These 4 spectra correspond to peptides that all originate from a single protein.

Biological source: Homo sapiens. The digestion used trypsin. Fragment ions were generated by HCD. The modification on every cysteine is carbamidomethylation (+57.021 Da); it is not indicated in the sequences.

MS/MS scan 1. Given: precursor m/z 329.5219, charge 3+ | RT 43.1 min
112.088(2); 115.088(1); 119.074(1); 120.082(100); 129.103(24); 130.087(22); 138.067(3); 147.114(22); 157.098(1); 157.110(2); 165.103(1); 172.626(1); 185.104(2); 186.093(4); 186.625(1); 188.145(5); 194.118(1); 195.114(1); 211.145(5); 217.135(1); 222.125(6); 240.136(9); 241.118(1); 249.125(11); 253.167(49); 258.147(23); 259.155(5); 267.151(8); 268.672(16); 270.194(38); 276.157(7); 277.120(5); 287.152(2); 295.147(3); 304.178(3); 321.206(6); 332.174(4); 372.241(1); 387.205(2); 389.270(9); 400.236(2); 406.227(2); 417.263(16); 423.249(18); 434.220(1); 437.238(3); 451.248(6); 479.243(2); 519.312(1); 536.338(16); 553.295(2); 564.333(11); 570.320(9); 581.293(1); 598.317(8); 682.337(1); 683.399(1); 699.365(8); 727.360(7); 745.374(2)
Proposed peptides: {"IRFFFEK": "99%"}
Marked peaks: [(147.114, "y1"), (276.157, "y2"), (437.238, "y6 2+"), (270.194, "b2"), (417.263, "b3"), (564.333, "b4"), (129.103, "y1-H2O"), (130.087, "y1-NH3"), (258.147, "y2-H2O"), (253.167, "b2-NH3"), (400.236, "b3-NH3"), (389.270, "a3"), (536.338, "a4"), (249.125, "internal-FE-CO"), (267.151, "internal-FF-CO"), (277.120, "internal-FE"), (295.147, "internal-FF"), (304.178, "internal-RF"), (451.248, "internal-RFF"), (598.317, "internal-RFFF"), (112.088, "R-NH3 immonium"), (120.082, "F immonium")]

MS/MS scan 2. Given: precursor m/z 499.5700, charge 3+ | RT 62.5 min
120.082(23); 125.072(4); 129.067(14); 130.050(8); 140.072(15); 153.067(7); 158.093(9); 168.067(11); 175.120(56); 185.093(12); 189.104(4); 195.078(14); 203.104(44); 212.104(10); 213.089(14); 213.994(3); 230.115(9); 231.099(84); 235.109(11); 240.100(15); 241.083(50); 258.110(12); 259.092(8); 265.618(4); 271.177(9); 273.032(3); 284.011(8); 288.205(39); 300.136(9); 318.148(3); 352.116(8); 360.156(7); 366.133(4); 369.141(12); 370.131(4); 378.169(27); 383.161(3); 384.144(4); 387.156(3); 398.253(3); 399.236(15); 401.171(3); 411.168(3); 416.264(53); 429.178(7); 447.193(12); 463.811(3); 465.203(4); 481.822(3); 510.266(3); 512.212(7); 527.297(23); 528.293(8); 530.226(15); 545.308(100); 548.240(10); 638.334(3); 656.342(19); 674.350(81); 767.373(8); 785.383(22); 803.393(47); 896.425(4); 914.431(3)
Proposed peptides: {"TEFSTQEEEQLR": "99%"}
Marked peaks: [(175.120, "y1"), (288.205, "y2"), (416.264, "y3"), (545.308, "y4"), (674.350, "y5"), (803.393, "y6"), (231.099, "b2"), (378.169, "b3"), (465.203, "b4"), (158.093, "y1-NH3"), (271.177, "y2-NH3"), (398.253, "y3-H2O"), (399.236, "y3-NH3"), (527.297, "y4-H2O"), (656.342, "y5-H2O"), (785.383, "y6-H2O"), (914.431, "y7-NH3"), (213.089, "b2-H2O"), (360.156, "b3-H2O"), (447.193, "b4-H2O"), (548.240, "b5-H2O"), (203.104, "a2"), (212.104, "internal-TQ-H2O"), (230.115, "internal-TQ"), (235.109, "internal-FS"), (240.100, "internal-QE-H2O"), (241.083, "internal-EE-H2O"), (258.110, "internal-QE"), (259.092, "internal-EE"), (369.141, "internal-QEE-H2O"), (387.156, "internal-QEE"), (120.082, "F immonium")]

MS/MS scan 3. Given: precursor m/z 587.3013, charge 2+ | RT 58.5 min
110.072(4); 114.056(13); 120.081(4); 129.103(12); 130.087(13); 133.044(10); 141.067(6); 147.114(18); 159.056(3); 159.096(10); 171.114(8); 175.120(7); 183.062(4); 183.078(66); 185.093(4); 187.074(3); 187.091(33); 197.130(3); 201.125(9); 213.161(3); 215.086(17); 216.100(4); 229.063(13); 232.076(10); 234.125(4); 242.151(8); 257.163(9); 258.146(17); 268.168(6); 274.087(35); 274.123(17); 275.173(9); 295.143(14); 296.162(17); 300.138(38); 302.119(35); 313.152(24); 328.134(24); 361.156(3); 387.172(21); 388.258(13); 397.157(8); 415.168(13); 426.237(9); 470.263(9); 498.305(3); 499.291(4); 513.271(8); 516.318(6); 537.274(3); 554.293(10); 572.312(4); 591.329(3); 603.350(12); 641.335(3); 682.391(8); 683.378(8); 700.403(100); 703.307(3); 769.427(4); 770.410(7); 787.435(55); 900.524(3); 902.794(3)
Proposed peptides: {"[Acetyl]-ACLSPSQLQK": "99%"}
Marked peaks: [(147.114, "y1"), (275.173, "y2"), (388.258, "y3"), (516.318, "y4"), (603.350, "y5"), (700.403, "y6"), (787.435, "y7"), (900.524, "y8"), (114.056, "b1"), (274.087, "b2"), (387.172, "b3"), (129.103, "y1-H2O"), (130.087, "y1-NH3"), (257.163, "y2-H2O"), (258.146, "y2-NH3"), (498.305, "y4-H2O"), (499.291, "y4-NH3"), (682.391, "y6-H2O"), (683.378, "y6-NH3"), (769.427, "y7-H2O"), (770.410, "y7-NH3"), (185.093, "internal-SP"), (201.125, "internal-LS"), (216.100, "internal-SQ"), (242.151, "internal-QL"), (274.123, "internal-CL"), (295.143, "internal-PSQ-H2O"), (313.152, "internal-PSQ"), (361.156, "internal-CLS"), (426.237, "internal-PSQL"), (554.293, "internal-PSQLQ"), (133.044, "C(cam) immonium")]

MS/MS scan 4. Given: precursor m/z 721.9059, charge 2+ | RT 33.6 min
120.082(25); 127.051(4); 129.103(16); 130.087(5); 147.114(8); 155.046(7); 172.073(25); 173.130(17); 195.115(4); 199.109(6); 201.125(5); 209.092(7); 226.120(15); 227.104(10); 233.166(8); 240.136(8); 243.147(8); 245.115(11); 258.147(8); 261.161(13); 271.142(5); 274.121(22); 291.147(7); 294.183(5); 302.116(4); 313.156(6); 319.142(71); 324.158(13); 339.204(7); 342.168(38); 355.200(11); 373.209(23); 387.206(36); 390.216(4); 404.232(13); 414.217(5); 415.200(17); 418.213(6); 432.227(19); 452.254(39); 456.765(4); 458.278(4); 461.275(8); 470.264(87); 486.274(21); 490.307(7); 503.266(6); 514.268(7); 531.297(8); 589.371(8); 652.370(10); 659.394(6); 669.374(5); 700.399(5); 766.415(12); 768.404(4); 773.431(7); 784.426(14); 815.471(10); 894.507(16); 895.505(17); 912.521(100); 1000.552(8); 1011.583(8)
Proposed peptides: {"GNFLVPPEKSINK": "99%"}
Marked peaks: [(147.114, "y1"), (261.161, "y2"), (461.275, "y4"), (589.371, "y5"), (815.471, "y7"), (912.521, "y8"), (456.765, "y8 2+"), (1011.583, "y9"), (172.073, "b2"), (319.142, "b3"), (432.227, "b4"), (531.297, "b5"), (129.103, "y1-H2O"), (130.087, "y1-NH3"), (243.147, "y2-H2O"), (700.399, "y6-H2O"), (894.507, "y8-H2O"), (155.046, "b2-NH3"), (302.116, "b3-NH3"), (414.217, "b4-H2O"), (415.200, "b4-NH3"), (514.268, "b5-NH3"), (291.147, "a3"), (404.232, "a4"), (173.130, "internal-SI-CO"), (195.115, "internal-PP"), (199.109, "internal-PE-CO"), (201.125, "internal-SI"), (209.092, "internal-PE-H2O"), (227.104, "internal-PE"), (240.136, "internal-EK-H2O"), (258.147, "internal-EK"), (294.183, "internal-VPP"), (324.158, "internal-PPE"), (355.200, "internal-PEK"), (452.254, "internal-PPEK"), (652.370, "internal-PPEKSI"), (120.082, "F immonium"), (895.505, "y8-H2O 13C")]

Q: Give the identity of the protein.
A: Phytanoyl-CoA dioxygenase domain-containing protein 1 (PHYHD1, Q5SRE7).

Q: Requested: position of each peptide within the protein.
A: ACLSPSQLQK (2-11), TEFSTQEEEQLR (51-62), IRFFFEK (77-83), GNFLVPPEKSINK (90-102).

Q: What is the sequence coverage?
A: That is 42 of 291 residues, so 14%.